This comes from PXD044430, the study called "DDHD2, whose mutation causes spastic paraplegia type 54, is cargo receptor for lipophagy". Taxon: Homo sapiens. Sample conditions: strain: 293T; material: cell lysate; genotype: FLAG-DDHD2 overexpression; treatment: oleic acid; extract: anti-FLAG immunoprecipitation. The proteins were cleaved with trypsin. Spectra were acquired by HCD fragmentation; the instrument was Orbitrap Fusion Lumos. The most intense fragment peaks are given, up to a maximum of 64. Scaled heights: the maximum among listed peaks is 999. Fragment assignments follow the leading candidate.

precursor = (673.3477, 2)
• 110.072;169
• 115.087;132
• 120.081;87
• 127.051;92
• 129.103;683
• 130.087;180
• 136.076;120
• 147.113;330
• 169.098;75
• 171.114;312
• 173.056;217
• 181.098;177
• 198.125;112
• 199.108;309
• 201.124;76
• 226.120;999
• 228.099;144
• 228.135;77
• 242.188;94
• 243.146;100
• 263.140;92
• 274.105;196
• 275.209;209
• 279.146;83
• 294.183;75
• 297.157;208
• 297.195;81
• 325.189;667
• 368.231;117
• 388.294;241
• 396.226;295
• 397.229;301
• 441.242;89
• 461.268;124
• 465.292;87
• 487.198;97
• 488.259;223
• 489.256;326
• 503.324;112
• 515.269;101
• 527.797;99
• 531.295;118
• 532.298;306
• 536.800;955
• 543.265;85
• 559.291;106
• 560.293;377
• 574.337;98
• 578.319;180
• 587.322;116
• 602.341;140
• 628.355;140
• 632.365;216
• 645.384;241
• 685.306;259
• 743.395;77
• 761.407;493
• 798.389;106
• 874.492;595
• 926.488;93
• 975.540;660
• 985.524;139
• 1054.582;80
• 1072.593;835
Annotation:
147.113 → y1
275.209 → y2
388.294 → y3
503.324 → y4
632.365 → y5
761.407 → y6
874.492 → y7
975.540 → y8
1072.593 → y9
536.800 → y9(2+)
587.322 → y10(2+)
173.056 → b2
274.105 → b3
129.103 → y1-H2O
130.087 → y1-NH3
743.395 → y6-H2O
1054.582 → y9-H2O
527.797 → y9-H2O(2+)
578.319 → y10-H2O(2+)
685.306 → int. PTLEED
Best hit: GDTPTLEEDLKK, 0.99
PTMs: none | Monoisotopic mass: 1344.6773 Da | Precursor mass error: +2.7 ppm | Cleavages seen: 10 of 11 | Species: Homo sapiens